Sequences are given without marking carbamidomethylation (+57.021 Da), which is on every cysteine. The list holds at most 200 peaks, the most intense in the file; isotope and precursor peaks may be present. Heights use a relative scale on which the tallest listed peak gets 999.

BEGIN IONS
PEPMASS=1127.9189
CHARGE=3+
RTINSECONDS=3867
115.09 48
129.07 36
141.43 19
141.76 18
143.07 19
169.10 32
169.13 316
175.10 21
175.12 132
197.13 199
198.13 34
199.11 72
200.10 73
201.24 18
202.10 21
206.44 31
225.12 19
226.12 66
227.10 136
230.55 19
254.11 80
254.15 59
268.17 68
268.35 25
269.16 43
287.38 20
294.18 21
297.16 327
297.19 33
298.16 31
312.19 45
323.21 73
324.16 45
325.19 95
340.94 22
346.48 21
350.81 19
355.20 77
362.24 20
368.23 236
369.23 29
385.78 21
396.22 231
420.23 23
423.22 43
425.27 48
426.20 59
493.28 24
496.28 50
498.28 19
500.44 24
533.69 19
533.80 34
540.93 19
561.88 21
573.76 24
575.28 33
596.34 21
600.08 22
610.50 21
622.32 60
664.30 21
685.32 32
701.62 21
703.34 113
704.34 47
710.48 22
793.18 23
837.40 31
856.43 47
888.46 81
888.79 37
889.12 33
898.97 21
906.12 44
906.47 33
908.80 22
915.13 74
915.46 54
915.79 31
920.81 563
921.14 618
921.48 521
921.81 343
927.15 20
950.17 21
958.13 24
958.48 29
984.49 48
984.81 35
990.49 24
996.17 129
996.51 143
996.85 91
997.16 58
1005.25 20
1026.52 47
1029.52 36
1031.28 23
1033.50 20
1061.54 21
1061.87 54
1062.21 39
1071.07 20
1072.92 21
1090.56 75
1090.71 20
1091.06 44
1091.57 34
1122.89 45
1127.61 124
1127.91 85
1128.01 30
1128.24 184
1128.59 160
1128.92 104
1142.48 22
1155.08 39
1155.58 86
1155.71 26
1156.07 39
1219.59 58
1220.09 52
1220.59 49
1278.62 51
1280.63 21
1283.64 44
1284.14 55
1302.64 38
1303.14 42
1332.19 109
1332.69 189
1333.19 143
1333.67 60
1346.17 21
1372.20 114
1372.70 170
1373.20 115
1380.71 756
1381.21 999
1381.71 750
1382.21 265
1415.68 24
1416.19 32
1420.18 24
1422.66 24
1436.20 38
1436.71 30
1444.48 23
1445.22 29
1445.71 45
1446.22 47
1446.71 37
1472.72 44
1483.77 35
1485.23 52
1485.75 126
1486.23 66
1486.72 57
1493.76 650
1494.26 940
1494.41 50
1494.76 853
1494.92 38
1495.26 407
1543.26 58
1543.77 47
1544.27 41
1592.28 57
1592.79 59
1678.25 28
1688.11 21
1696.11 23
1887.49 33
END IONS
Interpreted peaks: b2 at 129.07 | y1 at 175.12 | b3 at 200.10 | internal GAP at 226.12 | internal APV at 268.17 | a4 at 269.16 | internal PVP at 294.18 | b4 at 297.16 | b4 iso1 at 298.16 | internal PPK at 323.21 | internal PEP at 324.16 | internal GAPV at 325.19 | internal PKE at 355.20 | a5 at 368.23 | a5 iso1 at 369.23 | b5 at 396.22 | internal PVPE at 423.22 | b6 at 493.28 | b7 at 622.32 | y19^2 at 1026.52 | y20^2 at 1090.56 | y20^2 iso1 at 1091.06 | y20^2 iso2 at 1091.57 | prec^3 at 1127.91 | prec^3 iso1 at 1128.24 | y21^2 at 1155.08 | y21^2 iso1 at 1155.58 | y21^2 iso2 at 1156.07 | y22^2 at 1219.59 | y22^2 iso1 at 1220.09 | y22^2 iso2 at 1220.59 | y23^2 at 1283.64 | y23^2 iso1 at 1284.14 | y24^2 at 1332.19 | y24^2 iso1 at 1332.69 | y24^2 iso2 at 1333.19 | y25-NH3^2 at 1372.20 | y25-NH3^2 iso1 at 1372.70 | y25-NH3^2 iso2 at 1373.20 | y25^2 at 1380.71 | y25^2 iso1 at 1381.21 | y25^2 iso2 at 1381.71 | y25^2 iso3 at 1382.21 | y26-H2O^2 at 1436.20 | y26-H2O^2 iso1 at 1436.71 | y26^2 at 1445.22 | y26^2 iso1 at 1445.71 | y26^2 iso2 at 1446.22 | y26^2 iso3 at 1446.71 | y27-NH3^2 at 1485.23 | y27^2 at 1493.76 | y27^2 iso1 at 1494.26 | y27^2 iso2 at 1494.76 | y27^2 iso3 at 1495.26 | y28^2 at 1543.26 | y28^2 iso1 at 1543.77 | y28^2 iso2 at 1544.27
Likeliest peptide: AGAPVPEPPKEEQQQALEQFAAAAAHSTPVRR - highly likely, 90%
Modified residues: none; Elemental formula: C147H233N45O47; Calculated monoisotopic mass: 3380.7225 Da; Mass error: +3.6 ppm; Cleavages seen: 13 of 31; Protein match: Band 4.1-like protein 3 (EPB41L3, Q9Y2J2); Species: Homo sapiens; Measured neutral mass: 3380.735 Da; Order taken from the database: A1-G2, Q14-R31

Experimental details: Sample from Homo sapiens. The sample: clinical group: histologically normal; time: adult; material: spinal cord; extract: basic reversed-phase peptide fractionation; method: basic reversed-phase fractionation, LTQ Orbitrap Elite; fraction: 14. Protein digestion was performed with trypsin. These are HCD spectra.